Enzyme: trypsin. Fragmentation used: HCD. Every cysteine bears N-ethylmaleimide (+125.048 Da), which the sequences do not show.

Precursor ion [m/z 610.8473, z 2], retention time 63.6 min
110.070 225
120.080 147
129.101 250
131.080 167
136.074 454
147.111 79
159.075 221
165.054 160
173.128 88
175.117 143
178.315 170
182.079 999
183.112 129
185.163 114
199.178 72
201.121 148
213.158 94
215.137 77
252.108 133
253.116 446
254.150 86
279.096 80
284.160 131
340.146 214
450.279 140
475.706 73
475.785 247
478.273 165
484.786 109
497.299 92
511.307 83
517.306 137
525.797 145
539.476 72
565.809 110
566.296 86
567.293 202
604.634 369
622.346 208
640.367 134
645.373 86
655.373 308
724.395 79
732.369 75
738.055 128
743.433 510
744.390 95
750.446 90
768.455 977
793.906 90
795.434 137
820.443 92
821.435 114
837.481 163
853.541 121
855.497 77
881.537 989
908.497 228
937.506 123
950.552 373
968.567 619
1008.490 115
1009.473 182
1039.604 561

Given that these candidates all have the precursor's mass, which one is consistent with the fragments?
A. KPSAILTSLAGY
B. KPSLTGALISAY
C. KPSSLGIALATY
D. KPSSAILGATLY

B, KPSLTGALISAY.

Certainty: very high
Assigned peaks:
y1: 182.079
b9: 881.537
b8: 768.455
b10: 968.567
b11: 1039.604
imm. Y: 136.074
y2: 253.116
b10-18: 950.552
b7: 655.373
b10-18^2: 475.785
y9: 908.497
internal TG: 159.075
y3: 340.146
internal TG-28: 131.080
internal SL: 201.121
b6-17^2: 284.160
internal SL-18: 183.112
a9: 853.541
b10^2: 484.786
b8-18: 750.446
internal SL-28: 173.128
b11-18^2: 511.307
internal LT: 215.137